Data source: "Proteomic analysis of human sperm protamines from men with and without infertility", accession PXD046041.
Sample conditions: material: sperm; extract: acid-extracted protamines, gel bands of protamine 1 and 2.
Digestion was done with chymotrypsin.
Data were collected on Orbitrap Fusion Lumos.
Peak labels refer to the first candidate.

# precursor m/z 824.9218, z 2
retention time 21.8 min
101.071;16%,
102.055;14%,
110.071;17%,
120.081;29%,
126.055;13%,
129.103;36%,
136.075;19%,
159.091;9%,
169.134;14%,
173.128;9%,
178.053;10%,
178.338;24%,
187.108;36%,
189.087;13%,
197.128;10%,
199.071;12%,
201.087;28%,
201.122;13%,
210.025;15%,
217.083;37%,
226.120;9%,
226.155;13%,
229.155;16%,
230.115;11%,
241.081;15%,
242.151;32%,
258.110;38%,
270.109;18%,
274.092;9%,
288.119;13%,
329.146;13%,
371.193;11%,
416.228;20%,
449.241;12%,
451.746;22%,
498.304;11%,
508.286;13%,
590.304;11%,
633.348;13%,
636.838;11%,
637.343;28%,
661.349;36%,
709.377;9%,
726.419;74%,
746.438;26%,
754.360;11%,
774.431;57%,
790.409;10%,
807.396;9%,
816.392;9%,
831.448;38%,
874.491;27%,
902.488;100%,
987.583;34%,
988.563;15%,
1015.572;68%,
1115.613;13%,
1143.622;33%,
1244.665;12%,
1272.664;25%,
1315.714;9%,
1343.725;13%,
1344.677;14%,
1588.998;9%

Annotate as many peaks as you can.
Q immonium 101.071 | E immonium 102.055 | F immonium 120.081 | y2-H2O 201.087 | internal SAA 230.115 | internal AIG 242.151 | y3-H2O 288.119 | internal QEA 329.146 | internal LQE 371.193 | b8 2+ 416.228 | b9 2+ 451.746 | b10 2+ 508.286 | b5 590.304 | a6 633.348 | b12 2+ 636.838 | b6 661.349 | b7 774.431 | p-NH3 2+ 816.392 | b8 831.448 | a9 874.491 | b9 902.488 | b10 1015.572 | b11 1143.622 | b12 1272.664 | a13 1315.714 | b13 1343.725

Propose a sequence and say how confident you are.
RFQSAAIGALQEASEA
Probability: 99%
Other possibilities: none in contention

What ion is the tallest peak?
You are looking at b9 at m/z 902.488, which corresponds to the first 9 residues (RFQSAAIGA), charge 1+.